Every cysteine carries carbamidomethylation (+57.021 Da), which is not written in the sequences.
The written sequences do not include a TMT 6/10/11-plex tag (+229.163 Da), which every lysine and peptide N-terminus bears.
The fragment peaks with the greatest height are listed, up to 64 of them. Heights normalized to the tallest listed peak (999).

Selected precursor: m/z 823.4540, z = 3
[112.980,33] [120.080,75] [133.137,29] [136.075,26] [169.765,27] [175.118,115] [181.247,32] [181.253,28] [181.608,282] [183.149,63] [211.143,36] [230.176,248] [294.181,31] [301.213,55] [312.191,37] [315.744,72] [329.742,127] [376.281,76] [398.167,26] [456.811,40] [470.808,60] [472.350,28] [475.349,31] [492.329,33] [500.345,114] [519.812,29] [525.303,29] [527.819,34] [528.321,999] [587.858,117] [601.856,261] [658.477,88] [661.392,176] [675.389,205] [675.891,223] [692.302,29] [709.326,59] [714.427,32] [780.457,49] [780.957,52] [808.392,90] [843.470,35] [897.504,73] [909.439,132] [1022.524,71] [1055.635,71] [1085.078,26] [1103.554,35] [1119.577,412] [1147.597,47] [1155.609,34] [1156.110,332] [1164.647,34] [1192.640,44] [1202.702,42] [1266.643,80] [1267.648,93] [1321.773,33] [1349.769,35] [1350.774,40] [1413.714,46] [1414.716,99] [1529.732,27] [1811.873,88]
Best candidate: AKPGQDFFPLTVNYQER
Confidence: high, 99%
PTMs: only the fixed ones; Formula: C108[13C]8H176N26[15N]2O31; Monoisotopic mass: 2467.3265 Da; Mass error: +5.5 ppm; Intensity explained: 63%; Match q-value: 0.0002; Source protein: Polyribonucleotide nucleotidyltransferase (pnp, Q8X9M3); Location: 50-66; Taxon: Escherichia coli; Neutral mass: 2467.340 Da
Explained peaks:
b6 2+ 528.321
y9 1119.577
b7 2+ 601.856
b8 2+ isotope 675.891
b8 2+ 675.389
y7 909.439
b2 2+ 329.742
y1 175.118
y10 isotope 1267.648
y6 808.392
b2 658.477
y10 1266.643
imm. F 120.080
y8 1022.524
b6 1055.635
PL-CO internal 183.149
b5 2+ 470.808
y5 709.326
b1 301.213
b10 2+ isotope 780.957
b10 2+ 780.457
b16 2+ 1147.597
y11 1413.714
b7 1202.702
b8 isotope 1350.774
PLT internal 312.191
PL internal 211.143
b8 1349.769
a8 1321.773
PLT-H2O internal 294.181
y5-NH3 692.302
PLTVN internal 525.303
b6-NH3 2+ 519.812
imm. Y 136.075
PGQD internal 398.167

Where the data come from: The biological material was derived from Escherichia coli. Conditions of this sample: strain: DH5-alpha; material: cell lysate digest; medium: LB broth. The peptides come from proteins digested with trypsin. Fragment spectra were generated by HCD and measured on Orbitrap Fusion.